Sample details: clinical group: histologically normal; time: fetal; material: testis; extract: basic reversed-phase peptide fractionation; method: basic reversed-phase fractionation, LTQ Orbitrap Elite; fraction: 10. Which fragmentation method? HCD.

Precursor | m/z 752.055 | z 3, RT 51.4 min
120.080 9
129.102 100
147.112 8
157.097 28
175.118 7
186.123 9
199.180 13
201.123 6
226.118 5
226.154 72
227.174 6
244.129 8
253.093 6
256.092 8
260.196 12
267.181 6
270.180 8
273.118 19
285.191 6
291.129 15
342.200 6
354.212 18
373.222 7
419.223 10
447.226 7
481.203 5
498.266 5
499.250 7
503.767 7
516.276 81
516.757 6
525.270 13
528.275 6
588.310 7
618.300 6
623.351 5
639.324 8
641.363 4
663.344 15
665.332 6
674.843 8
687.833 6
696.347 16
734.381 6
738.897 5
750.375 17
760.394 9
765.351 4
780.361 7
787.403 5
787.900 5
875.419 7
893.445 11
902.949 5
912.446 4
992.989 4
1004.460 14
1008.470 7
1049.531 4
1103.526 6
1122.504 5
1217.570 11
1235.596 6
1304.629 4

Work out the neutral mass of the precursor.
A neutral mass of 2253.143 Da follows from (m/z − 1.00728) × 3.

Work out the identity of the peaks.
120.08 (imm. F), 129.10 (a(1)), 157.10 (b(1)), 201.12 (internal-IS), 226.15 (internal-PK), 244.13 (internal-DK), 253.09 (internal-HD), 270.18 (b(2)), 273.12 (y(3)-H2O), 291.13 (y(3)), 354.21 (internal-PKQ), 373.22 (internal-FPK), 419.22 (y(4)), 481.20 (internal-HDLD), 498.27 (y(5)-H2O), 499.25 (y(5)-NH3), 516.28 (y(5)), 516.76 (b(9)-NH3++), 525.27 (b(9)++), 639.32 (b(11)++), 663.34 (y(6)), 687.83 (b(12)-NH3++), 696.35 (b(12)++), 750.38 (y(7)), 787.40 (b(14)-H2O++), 787.90 (b(14)-H2O++ isotope), 992.99 (y(18)++), 1049.53 (b(9))

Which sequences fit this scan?
* (+43.01)-IIDKNGIHDLDNISFPKQGS, 99%